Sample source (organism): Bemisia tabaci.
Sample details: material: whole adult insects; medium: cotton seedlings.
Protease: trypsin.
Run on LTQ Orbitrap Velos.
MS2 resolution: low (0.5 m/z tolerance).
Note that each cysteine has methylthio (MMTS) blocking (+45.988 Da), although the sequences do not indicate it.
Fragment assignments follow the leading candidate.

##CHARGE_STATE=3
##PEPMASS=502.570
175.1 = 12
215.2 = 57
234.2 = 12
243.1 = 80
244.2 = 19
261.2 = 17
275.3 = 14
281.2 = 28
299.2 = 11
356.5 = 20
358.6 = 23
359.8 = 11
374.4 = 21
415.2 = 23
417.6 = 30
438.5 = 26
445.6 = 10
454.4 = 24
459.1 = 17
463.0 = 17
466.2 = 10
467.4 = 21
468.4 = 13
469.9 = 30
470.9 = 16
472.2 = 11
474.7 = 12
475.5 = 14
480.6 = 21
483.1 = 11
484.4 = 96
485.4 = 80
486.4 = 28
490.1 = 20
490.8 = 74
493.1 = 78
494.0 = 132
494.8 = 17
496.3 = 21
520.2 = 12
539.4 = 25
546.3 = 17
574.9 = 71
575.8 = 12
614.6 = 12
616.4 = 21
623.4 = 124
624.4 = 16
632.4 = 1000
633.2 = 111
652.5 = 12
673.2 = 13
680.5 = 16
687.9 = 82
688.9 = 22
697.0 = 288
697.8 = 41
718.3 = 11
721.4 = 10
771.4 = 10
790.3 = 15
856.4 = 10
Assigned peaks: b(2) = 243.1 | y(7)(2+) = 417.6 | y(9)(2+) = 539.4 | y(10)(2+) = 574.9 | b(11)(2+) = 616.4 | y(11)-18(2+) = 623.4 | y(11)(2+) = 632.4 | y(12)-18(2+) = 687.9 | y(12)(2+) = 697.0
Match: IEDAEDDEGKEKK
Est. probability: 0.99
Chemical formula: C61H100N16O28 | Monoisotopic mass: 1504.6893 Da | Intensity explained: 55% | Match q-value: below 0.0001